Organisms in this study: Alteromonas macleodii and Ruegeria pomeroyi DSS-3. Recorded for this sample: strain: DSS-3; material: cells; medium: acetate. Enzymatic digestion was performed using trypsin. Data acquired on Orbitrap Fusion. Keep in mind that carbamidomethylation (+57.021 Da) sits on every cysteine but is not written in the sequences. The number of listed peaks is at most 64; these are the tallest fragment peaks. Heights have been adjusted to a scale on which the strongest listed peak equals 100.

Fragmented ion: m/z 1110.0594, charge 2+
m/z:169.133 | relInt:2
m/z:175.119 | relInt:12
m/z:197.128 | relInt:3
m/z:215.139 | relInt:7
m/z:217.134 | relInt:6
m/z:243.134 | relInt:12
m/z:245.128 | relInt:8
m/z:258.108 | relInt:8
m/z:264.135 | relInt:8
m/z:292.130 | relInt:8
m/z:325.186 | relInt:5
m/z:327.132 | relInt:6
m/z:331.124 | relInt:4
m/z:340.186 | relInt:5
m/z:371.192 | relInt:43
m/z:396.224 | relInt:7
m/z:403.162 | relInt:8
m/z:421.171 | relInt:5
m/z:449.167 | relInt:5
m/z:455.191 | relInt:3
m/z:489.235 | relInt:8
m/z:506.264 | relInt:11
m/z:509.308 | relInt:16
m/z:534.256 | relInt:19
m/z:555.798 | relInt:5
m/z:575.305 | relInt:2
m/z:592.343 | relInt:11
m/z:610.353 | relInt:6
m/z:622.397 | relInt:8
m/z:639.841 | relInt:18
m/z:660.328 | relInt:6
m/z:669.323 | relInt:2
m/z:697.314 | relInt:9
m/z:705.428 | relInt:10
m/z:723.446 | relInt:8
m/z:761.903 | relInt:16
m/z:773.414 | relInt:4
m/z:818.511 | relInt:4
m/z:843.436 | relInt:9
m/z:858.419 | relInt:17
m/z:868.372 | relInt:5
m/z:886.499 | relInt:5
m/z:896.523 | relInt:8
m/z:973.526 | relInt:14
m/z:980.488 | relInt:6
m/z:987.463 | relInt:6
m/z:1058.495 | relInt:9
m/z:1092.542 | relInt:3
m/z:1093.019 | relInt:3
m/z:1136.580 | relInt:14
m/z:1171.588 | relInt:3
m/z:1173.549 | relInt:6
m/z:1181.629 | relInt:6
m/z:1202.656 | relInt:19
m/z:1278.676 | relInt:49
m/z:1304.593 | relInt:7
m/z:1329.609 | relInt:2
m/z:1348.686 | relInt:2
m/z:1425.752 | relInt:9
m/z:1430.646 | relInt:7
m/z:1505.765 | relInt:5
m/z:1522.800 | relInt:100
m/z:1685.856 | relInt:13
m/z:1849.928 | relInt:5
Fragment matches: 175.119 -> y1 | 215.139 -> a2 | 217.134 -> internal-PF-CO | 243.134 -> b2 | 245.128 -> internal-PF | 258.108 -> internal-EQ | 264.135 -> internal-QY-CO | 292.130 -> internal-QY | 327.132 -> internal-YY | 371.192 -> b3 | 403.162 -> internal-EQY-H2O | 421.171 -> internal-EQY | 455.191 -> internal-QYY | 506.264 -> a4 | 534.256 -> b4 | 555.798 -> y9++ | 639.841 -> y11++ | 660.328 -> y5 | 669.323 -> a5 | 697.314 -> b5 | 761.903 -> y13++ | 773.414 -> y6 | 843.436 -> y14++ | 886.499 -> y7 | 973.526 -> y8 | 980.488 -> y16-NH3++ | 1181.629 -> y10 | 1278.676 -> y11 | 1425.752 -> y12 | 1505.765 -> y13-NH3 | 1522.800 -> y13 | 1685.856 -> y14
Plausible peptides:
1. IEQYYPFPAHSLINELER, probability 99%
Molecular formula: C103H151N25O30; Mass error: -0.7 ppm; Bonds covered: 13 of 17; Species: Ruegeria pomeroyi